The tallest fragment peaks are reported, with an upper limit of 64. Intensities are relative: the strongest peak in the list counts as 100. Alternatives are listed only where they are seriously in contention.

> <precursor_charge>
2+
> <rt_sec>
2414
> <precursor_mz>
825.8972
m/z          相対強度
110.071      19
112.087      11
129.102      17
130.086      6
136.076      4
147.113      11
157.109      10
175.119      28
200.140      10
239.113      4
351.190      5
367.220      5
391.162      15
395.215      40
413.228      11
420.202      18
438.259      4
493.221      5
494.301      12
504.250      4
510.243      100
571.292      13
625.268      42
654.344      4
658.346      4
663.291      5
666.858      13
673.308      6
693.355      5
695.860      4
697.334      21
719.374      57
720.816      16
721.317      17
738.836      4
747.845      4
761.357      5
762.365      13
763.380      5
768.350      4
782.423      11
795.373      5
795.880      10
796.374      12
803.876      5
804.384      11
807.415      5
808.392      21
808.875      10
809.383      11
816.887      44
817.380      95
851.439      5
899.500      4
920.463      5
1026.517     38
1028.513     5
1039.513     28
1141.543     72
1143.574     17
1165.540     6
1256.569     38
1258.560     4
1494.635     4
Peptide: RTHN[+0.9840]DIIHNENMR
Confidence: very high, 99%
Could also be: -
Modifications: deamidation on N4; Elemental formula: C66H107N25O23S; Calculated monoisotopic mass: 1649.7692 Da; Intensity explained: 56%; Cleavages seen: 8 of 12; Source protein: Ezrin (EZR, P15311); Species: Homo sapiens; Precursor neutral mass: 1649.780 Da
Fragment ions: 175.119 is y1 +R | 420.202 is y3 +NM | 663.291 is y5 +NE | 1026.517 is y8 +IIH | 1141.543 is y9 +D | 1256.569 is y10 +N[+0.9840] | 747.845 is y12²⁺ +TH | 395.215 is b3 +RTH | 510.243 is b4 +N[+0.9840] | 625.268 is b5 +D | 851.439 is b7 +II | 738.836 is b12²⁺ | 157.109 is y1-H2O | 493.221 is b4-NH3 | 367.220 is a3 | 816.887 is precursor-H2O²⁺ | 817.380 is precursor-NH3²⁺ | 239.113 is TH internal | 110.071 is imm. H | 112.087 is imm. R-NH3

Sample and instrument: The specimen is from Homo sapiens. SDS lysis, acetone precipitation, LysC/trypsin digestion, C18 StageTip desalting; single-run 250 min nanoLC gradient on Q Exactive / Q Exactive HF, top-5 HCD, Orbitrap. The sample: material: cell line; strain: KURAMOCHI. Digestion protease: trypsin. Which fragmentation method? HCD.